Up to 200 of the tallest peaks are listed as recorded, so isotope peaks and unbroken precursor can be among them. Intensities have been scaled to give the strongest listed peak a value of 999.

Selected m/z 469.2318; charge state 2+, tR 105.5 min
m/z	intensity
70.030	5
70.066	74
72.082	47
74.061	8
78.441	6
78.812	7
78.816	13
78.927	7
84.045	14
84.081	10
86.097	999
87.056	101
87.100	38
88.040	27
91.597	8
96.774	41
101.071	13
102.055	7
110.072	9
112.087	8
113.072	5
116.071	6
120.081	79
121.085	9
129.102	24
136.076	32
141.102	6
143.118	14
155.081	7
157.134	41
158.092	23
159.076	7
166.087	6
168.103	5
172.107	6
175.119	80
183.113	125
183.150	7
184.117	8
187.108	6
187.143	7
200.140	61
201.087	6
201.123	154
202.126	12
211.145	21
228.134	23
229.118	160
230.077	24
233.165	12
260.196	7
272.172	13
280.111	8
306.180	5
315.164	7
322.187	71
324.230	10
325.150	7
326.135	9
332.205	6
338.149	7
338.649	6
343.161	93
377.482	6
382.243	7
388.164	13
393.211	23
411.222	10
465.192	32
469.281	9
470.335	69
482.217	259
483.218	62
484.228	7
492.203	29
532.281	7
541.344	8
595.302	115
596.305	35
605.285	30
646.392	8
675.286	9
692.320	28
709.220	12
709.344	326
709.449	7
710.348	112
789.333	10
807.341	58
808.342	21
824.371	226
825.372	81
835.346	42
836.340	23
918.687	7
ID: LDNIC(cam)FR
Conf.: secure, 99%
Chemical formula: C40H64N12O12S | Bonds covered: 6 of 6 | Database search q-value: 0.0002 | Measured neutral mass: 936.449 Da | Stretches of unproven order: none
Assigned peaks: y1 at 175.119, y2 at 322.187, y3 at 482.217, y4 at 595.302, y5 at 709.344, y6 at 824.371, b2 at 229.118, b3 at 343.161, y1-NH3 at 158.092, y3-NH3 at 465.192, y5-NH3 at 692.320, y6-NH3 at 807.341, b3-H2O at 325.150, b3-NH3 at 326.135, a2 at 201.123, a3 at 315.164, internal-NI-CO at 200.140, internal-NI at 228.134, internal-DN at 230.077, internal-NIC(cam) at 388.164, immonium L/I at 86.097, immonium N at 87.056, immonium D at 88.040, immonium R-NH3 at 112.087, immonium F at 120.081, immonium L/I M+1 at 87.100, immonium F M+1 at 121.085, a2 M+1 at 202.126, y3 M+1 at 483.218, y4 M+1 at 596.305, y5 M+1 at 710.348, y6-NH3 M+1 at 808.342, y6 M+1 at 825.372

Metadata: The digestion used trypsin. The measurements used Q Exactive as the mass spectrometer and HCD for fragmentation.